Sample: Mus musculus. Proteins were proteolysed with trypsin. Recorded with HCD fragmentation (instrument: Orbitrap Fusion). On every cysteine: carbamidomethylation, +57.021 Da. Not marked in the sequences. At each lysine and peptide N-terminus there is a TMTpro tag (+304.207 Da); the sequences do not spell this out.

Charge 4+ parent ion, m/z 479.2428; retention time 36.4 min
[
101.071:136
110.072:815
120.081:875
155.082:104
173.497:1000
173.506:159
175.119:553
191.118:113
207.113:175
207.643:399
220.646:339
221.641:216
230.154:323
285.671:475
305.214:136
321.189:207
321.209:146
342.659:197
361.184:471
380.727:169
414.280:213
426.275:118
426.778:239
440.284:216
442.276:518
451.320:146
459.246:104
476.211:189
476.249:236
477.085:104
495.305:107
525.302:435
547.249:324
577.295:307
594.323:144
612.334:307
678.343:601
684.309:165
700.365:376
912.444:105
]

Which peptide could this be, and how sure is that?
HQAFEAELHAN[Deamidated]ADR
Confidence: high

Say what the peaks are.
101.07 (immonium Q), 110.07 (immonium H), 120.08 (immonium F), 175.12 (y1), 221.64 (b1²⁺), 285.67 (b2²⁺), 305.21 (cleaved tag), 321.19 (b3²⁺), 342.66 (y6²⁺), 361.18 (y3), 414.28 (a1), 442.28 (b1), 459.25 (b5²⁺), 476.21 (y4), 547.25 (y5), 684.31 (y6)

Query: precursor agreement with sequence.
Error in ppm: +3.6 (calculated m/z 479.2411).

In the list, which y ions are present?
y1, y3, y4, y5 and y6.

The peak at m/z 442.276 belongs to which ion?
Peak at m/z 442.276, assigned b1: the first residue (H), charge 1+.